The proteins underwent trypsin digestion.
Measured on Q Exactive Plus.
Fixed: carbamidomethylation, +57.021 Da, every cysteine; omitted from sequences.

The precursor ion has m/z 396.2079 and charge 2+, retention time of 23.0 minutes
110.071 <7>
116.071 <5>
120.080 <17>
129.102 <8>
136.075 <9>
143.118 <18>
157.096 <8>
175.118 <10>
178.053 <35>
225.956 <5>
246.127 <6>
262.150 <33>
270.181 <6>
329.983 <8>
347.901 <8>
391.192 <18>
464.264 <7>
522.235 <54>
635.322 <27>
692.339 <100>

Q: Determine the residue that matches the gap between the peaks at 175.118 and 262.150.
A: Measured gap 87.032 versus residue mass 87.032: a match to serine (S).

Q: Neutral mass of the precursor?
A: Take the m/z, subtract 1.00728, multiply what remains by 2, and you get 790.401 Da.

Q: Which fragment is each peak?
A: 129.102 a2; 157.096 b2; 175.118 y1; 262.150 y2; 270.181 b3; 391.192 y3; 522.235 y4; 635.322 y5; 692.339 y6

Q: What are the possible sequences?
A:
* VGLMESR	99%